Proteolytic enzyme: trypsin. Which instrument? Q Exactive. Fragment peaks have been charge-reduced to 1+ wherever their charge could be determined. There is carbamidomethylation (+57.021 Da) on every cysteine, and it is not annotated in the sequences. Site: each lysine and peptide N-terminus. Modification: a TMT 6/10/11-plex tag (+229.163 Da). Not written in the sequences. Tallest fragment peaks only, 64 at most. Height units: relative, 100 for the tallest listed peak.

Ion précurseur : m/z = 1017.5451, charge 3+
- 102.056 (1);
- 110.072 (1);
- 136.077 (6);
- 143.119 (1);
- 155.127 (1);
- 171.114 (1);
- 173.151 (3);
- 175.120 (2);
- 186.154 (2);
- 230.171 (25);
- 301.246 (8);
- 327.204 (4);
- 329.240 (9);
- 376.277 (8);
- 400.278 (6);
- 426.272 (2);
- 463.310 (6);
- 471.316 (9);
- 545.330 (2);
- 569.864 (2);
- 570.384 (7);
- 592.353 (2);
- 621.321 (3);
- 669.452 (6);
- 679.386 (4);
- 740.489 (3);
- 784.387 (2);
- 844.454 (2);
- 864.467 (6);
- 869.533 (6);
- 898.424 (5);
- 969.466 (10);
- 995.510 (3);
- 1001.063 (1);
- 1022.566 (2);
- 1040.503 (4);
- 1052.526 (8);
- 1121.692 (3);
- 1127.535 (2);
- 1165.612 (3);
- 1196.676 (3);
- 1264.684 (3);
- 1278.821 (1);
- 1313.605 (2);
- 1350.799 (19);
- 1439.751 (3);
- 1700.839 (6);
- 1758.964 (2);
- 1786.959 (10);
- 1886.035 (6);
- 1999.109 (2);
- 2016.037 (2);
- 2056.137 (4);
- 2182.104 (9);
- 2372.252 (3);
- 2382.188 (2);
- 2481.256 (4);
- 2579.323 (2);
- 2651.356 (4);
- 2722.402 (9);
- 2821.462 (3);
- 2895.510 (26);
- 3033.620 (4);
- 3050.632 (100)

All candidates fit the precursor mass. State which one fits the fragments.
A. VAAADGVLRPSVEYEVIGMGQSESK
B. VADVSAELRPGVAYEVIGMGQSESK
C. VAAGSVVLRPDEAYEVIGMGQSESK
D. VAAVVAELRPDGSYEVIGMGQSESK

D, i.e. VAAVVAELRPDGSYEVIGMGQSESK. Matched b and y ions by option: 19 for A, 18 for B, 19 for C and 29 for D.

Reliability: 0.99
Fragment annotation: 102.056 (Imm-E), 136.077 (Imm-Y), 143.119 (AV-CO internal), 171.114 (AV internal), 230.171 (tag ion), 301.246 (a1), 329.240 (b1), 376.277 (y1), 400.278 (b2), 463.310 (y2), 471.316 (b3), 569.864 (b9 2+), 570.384 (b4), 592.353 (y3), 669.452 (b5), 679.386 (y4), 740.489 (b6), 864.467 (y6), 869.533 (b7), 995.510 (y7), 1052.526 (y8), 1121.692 (b9-NH3), 1165.612 (y9), 1264.684 (y10), 1350.799 (b11), 1700.839 (y14), 1758.964 (a15), 1786.959 (b15), 1886.035 (b16), 1999.109 (b17), 2056.137 (b18), 2182.104 (y18), 2372.252 (b21), 2382.188 (y20), 2481.256 (y21), 2651.356 (y23), 2722.402 (y24), 3050.632 (precursor)